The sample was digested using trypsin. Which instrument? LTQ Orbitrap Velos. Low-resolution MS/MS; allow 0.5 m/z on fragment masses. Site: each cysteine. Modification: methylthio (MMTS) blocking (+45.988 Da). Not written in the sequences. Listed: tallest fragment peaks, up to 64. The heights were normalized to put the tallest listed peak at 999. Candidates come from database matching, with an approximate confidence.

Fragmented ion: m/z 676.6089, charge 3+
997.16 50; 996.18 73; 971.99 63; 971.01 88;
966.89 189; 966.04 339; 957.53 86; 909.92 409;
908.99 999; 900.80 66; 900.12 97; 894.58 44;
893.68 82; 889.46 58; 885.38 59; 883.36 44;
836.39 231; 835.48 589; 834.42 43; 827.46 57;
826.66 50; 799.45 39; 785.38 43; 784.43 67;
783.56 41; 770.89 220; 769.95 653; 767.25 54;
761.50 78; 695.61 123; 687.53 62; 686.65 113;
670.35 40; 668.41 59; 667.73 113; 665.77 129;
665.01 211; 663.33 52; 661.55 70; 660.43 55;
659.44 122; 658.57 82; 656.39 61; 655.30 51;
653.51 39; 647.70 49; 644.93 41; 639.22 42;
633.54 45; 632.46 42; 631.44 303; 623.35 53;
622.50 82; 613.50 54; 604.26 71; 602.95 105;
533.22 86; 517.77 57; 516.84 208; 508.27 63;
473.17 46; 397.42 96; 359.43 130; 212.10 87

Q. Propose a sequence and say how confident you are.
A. {"PNFMCQGGDFTNHNGTGGK": "99%"}

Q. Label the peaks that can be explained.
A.
  212.10 b2
  473.17 b4-NH3
  516.84 y10++
  533.22 y6
  602.95 y12++
  622.50 y13-H2O++ or b11++
  631.44 y13++
  639.22 b5
  670.35 y7
  695.61 y14++
  767.25 b6
  769.95 y15++
  784.43 y8
  785.38 y8 M+1
  835.48 y16++
  885.38 y9
  908.99 y17++
  966.04 y18++
  996.18 b9
  997.16 b9 M+1

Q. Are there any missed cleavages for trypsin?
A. Count: 0.

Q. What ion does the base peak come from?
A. Peak at m/z 908.99, assigned y17++: the last 17 residues (FMCQGGDFTNHNGTGGK), charge 2+.